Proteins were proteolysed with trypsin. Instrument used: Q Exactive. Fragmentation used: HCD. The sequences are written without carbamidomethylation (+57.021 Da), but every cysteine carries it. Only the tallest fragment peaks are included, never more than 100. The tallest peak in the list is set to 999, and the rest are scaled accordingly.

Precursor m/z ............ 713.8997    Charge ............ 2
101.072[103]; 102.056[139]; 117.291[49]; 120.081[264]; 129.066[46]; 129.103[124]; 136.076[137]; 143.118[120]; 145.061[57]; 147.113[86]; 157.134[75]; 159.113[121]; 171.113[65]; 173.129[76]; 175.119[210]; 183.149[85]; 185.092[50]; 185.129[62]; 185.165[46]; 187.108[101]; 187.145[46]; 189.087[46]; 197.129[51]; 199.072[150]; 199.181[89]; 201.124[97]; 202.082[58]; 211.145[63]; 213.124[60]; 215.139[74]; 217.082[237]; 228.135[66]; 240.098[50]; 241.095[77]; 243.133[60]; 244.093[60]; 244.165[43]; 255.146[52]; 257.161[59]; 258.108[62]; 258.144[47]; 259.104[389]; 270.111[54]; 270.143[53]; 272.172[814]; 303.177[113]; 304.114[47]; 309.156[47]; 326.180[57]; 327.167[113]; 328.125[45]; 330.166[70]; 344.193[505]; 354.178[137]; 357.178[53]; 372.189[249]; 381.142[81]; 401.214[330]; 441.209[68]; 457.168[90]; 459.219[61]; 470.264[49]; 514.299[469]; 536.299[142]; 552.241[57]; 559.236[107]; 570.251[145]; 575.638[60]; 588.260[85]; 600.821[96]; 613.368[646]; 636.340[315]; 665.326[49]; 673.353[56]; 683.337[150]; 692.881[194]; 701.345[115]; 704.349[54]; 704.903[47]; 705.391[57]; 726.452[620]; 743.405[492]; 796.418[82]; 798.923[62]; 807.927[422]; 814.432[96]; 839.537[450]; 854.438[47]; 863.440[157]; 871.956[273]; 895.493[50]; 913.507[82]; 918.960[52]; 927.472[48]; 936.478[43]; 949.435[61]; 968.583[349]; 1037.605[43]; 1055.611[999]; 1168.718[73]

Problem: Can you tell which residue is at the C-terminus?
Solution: Arginine, written R.

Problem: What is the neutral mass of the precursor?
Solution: The value is 1425.785 Da, the product of (m/z − 1.00728) and 2.

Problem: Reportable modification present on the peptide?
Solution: None.

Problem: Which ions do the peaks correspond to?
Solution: y1 +R = 175.119; y2 +P = 272.172; y3 +E = 401.214; y4 +L = 514.299; y5 +V = 613.368; y6 +L = 726.452; y7 +L = 839.537; y8 +E = 968.583; y9 +S = 1055.611; b2 +SG = 145.061; b3 +G = 202.082; b4 +G = 259.104; b5 +L = 372.189; b6 +S = 459.219; b7 +E = 588.260; b8 +L = 701.345; b9 +L = 814.432; b10 +V = 913.507; y2-NH3 = 255.146; y9-H2O = 1037.605; b4-H2O = 241.095; b5-H2O = 354.178; b6-H2O = 441.209; b7-H2O = 570.251; b8-H2O = 683.337; b9-H2O = 796.418; b10-H2O = 895.493; a5 = 344.193; a8 = 673.353; precursor-NH3^2 = 705.391; internal GL-CO = 143.118; internal GL = 171.113; internal LS-CO = 173.129; internal SE-CO = 189.087; internal SE-H2O = 199.072; internal LS = 201.124; internal EL-CO = 215.139; internal SE = 217.082; internal GGL = 228.135; internal EL = 243.133; internal GLS = 258.144; internal LSE = 330.166; E immonium = 102.056

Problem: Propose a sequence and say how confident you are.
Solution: SGGGLSELLVLEPR, 99%

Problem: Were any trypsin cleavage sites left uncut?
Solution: No missed cleavages.

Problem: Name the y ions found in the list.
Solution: y1, y2, y3, y4, y5, y6, y7, y8 and y9.

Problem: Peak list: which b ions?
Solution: b2, b3, b4, b5, b6, b7, b8, b9 and b10.

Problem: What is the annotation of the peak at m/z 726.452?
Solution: The ion at m/z 726.452 is y6, corresponding to the last 6 residues (LVLEPR), charge 1+.